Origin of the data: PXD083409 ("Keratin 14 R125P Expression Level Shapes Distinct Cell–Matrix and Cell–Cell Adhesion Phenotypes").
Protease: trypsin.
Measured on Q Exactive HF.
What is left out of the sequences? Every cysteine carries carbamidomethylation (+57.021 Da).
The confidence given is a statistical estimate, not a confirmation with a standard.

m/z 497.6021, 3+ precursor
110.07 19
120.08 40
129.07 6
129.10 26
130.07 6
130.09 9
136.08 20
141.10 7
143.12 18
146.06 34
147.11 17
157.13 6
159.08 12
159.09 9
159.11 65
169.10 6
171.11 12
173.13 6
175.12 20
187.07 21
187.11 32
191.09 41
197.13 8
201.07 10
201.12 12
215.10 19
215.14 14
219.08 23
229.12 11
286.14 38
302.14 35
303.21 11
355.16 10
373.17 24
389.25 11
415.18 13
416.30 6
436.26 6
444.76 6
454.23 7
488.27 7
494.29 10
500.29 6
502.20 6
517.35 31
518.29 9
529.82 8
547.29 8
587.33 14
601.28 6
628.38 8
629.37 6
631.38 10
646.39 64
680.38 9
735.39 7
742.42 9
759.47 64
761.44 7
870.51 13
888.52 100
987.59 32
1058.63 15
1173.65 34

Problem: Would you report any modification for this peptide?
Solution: No, none to report.

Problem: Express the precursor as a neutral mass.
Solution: In daltons, 1489.784, from (m/z − 1.00728) × 3.

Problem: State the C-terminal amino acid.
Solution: The residue is lysine (K).

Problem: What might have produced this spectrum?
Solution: MSVDAVEIETLRK (99%)

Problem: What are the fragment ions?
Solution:
| m/z | ion |
|---|---|
| 147.11 | y1 |
| 303.21 | y2 |
| 416.30 | y3 |
| 517.35 | y4 |
| 646.39 | y5 |
| 759.47 | y6 |
| 888.52 | y7 |
| 444.76 | y7²⁺ |
| 987.59 | y8 |
| 494.29 | y8²⁺ |
| 1058.63 | y9 |
| 529.82 | y9²⁺ |
| 1173.65 | y10 |
| 587.33 | y10²⁺ |
| 680.38 | y12²⁺ |
| 219.08 | b2 |
| 129.10 | y1-H2O |
| 130.09 | y1-NH3 |
| 628.38 | y5-H2O |
| 870.51 | y7-H2O |
| 201.07 | b2-H2O |
| 191.09 | a2 |
| 143.12 | AV-CO internal |
| 159.11 | SV-CO internal |
| 169.10 | SV-H2O internal |
| 171.11 | AV internal |
| 187.07 | DA internal |
| 187.11 | SV internal |
| 197.13 | TL-H2O internal |
| 201.12 | VE-CO internal |
| 215.10 | VD internal |
| 215.14 | TL internal |
| 229.12 | VE internal |
| 286.14 | VDA internal |
| 302.14 | SVD internal |
| 373.17 | SVDA internal |
| 415.18 | DAVE internal |

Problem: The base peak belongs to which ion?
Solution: m/z 888.52: y7, the last 7 residues (EIETLRK), charge 1+.

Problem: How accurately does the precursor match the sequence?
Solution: The m/z should be 497.6010 in theory, so the error is +2.3 ppm.